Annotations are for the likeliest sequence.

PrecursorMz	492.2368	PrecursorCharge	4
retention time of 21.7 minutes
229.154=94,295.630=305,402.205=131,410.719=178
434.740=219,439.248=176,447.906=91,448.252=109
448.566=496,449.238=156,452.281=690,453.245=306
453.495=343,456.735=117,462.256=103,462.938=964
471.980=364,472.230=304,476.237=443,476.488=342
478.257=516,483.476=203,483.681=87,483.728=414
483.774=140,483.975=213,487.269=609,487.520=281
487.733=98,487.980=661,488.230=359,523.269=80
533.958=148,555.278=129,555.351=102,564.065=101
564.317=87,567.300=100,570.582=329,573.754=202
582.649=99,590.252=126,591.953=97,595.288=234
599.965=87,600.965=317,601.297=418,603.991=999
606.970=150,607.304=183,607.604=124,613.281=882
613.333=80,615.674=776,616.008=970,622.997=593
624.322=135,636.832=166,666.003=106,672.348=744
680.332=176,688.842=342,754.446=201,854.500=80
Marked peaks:
590.252: y4
295.630: y4^2
573.754: y9^2
570.582: y13^3
613.281: y14^3
410.719: b6^2
567.300: b9^2
624.322: b10^2
688.842: b11^2
555.278: b13^3
600.965: b14^3
402.205: b6-17^2
523.269: b8-17^2
680.332: b11-17^2
476.237: p-64^4
487.733: p-18^4
487.980: p-17^4
476.488: p-64^4 iso1
488.230: p-17^4 iso1
601.297: b14^3 iso1
Likeliest peptide: KKERYDEIANEMRHM[Oxidation] - 0.75; or KKERYDEIANEM[Oxidation]RHM - 0.25
The doubt is over which residue is modified.
Observed mass: 1964.918 Da

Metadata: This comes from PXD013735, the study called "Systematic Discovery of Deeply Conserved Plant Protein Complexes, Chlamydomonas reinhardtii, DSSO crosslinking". The origin of the sample is Chlamydomonas reinhardtii. Sample details: run type: fraction series; strain: UTEX 90; material: whole-cell native extract; treatment: DSSO crosslinking (0.5 mM, 1 hour); extract: size exclusion chromatography fraction of native extract; fraction: SEC fraction 19. The protein sample was treated with chymotrypsin for digestion. Fragmentation: CID; instrument: Orbitrap Fusion Lumos.